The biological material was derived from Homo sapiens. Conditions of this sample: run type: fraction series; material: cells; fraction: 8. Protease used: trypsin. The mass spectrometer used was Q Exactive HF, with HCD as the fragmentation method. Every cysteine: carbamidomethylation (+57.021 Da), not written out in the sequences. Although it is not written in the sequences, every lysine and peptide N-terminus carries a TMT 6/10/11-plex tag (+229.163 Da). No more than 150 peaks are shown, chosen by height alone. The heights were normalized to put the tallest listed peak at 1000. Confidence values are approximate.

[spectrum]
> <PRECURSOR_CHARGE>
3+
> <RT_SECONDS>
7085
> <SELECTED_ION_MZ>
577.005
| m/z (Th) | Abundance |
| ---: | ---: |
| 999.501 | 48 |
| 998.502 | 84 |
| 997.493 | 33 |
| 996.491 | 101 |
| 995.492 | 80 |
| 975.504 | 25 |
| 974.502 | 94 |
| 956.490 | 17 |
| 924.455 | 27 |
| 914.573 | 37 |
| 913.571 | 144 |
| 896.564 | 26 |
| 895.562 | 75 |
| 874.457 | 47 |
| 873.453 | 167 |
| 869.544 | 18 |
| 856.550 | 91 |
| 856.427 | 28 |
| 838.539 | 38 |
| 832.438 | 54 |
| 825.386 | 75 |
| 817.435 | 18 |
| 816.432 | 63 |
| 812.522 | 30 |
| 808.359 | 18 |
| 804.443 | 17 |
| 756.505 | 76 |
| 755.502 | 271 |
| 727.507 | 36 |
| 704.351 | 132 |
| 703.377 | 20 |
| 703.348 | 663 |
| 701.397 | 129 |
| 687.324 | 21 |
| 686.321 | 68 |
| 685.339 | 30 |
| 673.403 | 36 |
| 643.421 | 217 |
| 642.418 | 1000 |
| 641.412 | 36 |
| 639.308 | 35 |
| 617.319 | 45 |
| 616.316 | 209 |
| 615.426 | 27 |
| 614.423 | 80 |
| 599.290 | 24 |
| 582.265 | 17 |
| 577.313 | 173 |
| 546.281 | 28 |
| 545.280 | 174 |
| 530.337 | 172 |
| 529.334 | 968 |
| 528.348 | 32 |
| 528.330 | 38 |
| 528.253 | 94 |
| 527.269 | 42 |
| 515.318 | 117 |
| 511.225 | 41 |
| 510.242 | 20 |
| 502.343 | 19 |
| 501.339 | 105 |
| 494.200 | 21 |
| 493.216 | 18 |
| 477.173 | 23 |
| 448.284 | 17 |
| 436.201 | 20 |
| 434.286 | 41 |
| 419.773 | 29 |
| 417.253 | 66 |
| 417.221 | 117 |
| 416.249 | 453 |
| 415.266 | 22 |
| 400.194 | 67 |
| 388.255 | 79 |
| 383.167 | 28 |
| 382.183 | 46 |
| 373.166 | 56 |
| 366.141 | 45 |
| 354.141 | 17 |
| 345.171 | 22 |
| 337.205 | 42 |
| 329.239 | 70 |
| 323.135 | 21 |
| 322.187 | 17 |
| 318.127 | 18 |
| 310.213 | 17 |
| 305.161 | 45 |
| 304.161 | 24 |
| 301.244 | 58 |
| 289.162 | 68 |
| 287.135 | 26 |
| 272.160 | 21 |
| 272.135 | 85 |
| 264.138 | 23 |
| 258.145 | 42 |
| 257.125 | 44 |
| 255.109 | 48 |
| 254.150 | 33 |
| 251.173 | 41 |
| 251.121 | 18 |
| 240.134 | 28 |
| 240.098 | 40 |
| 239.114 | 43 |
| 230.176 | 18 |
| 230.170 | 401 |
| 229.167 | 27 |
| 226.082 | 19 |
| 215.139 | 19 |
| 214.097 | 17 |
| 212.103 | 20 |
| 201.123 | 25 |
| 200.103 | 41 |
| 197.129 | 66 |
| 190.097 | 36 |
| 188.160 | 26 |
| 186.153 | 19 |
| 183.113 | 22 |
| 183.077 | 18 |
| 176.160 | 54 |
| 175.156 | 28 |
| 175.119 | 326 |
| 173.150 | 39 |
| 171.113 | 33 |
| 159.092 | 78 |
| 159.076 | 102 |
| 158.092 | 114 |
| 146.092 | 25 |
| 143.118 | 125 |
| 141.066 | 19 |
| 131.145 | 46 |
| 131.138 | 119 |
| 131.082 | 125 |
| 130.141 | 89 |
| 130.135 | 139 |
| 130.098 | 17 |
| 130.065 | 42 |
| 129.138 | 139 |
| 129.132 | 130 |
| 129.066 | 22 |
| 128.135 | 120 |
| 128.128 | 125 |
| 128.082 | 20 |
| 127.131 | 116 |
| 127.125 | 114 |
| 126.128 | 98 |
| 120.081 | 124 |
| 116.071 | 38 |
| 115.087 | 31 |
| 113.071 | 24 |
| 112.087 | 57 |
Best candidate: WLLLTGISAQQNR
Certainty: near certain, 99%
PTMs: only the fixed ones; Molecular formula: C75[13C]4H130N21[15N]O21; Bonds covered: 12 of 12
Annotation:
m/z 642.418: b3
m/z 529.334: b2
m/z 703.348: y6
m/z 416.249: b1
m/z 230.170: cleaved tag
m/z 175.119: y1
m/z 755.502: b4
m/z 643.421: b3 isotope
m/z 616.316: y5
m/z 545.280: y4
m/z 530.337: b2 isotope
m/z 873.453: y8
m/z 913.571: b6
m/z 129.138: reporter ion
m/z 130.135: reporter ion
m/z 704.351: y6 isotope
m/z 129.132: reporter ion
m/z 131.082: int. TG-CO
m/z 128.128: reporter ion
m/z 143.118: int. GI-CO
m/z 128.135: reporter ion
m/z 131.138: reporter ion
m/z 417.221: y3
m/z 127.131: reporter ion
m/z 127.125: reporter ion
m/z 158.092: y1-NH3
m/z 501.339: a2
m/z 159.076: int. TG
m/z 126.128: reporter ion
m/z 974.502: y9
m/z 528.253: y4-NH3
m/z 856.550: b5
m/z 130.141: reporter ion
m/z 272.135: y2-NH3
m/z 614.423: a3
m/z 388.255: a1
m/z 159.092: immonium W
m/z 756.505: b4 isotope
m/z 895.562: b6-H2O
m/z 289.162: y2
m/z 686.321: y6-NH3
m/z 400.194: y3-NH3
m/z 197.129: int. LT-H2O
m/z 417.253: b1 isotope
m/z 816.432: y7
m/z 112.087: immonium R-NH3
m/z 874.457: y8 isotope
m/z 131.145: reporter ion
m/z 617.319: y5 isotope
m/z 257.125: int. QQ
m/z 527.269: y4-H2O
m/z 258.145: int. GIS
m/z 200.103: int. AQ
m/z 838.539: b5-H2O
m/z 914.573: b6 isotope
m/z 727.507: a4
m/z 171.113: int. GI
m/z 254.150: int. LTG-H2O
m/z 685.339: y6-H2O
m/z 856.427: y8-NH3
m/z 546.281: y4 isotope
m/z 240.134: int. GIS-H2O
m/z 615.426: a3 isotope
m/z 896.564: b6-H2O isotope
m/z 287.135: int. SAQ
m/z 975.504: y9 isotope
m/z 201.123: int. IS
m/z 599.290: y5-NH3
m/z 183.113: int. IS-H2O
m/z 272.160: int. LTG
m/z 687.324: y6-NH3 isotope
m/z 502.343: a2 isotope
m/z 141.066: int. TG-H2O
m/z 215.139: int. LT
m/z 817.435: y7 isotope
m/z 956.490: y9-H2O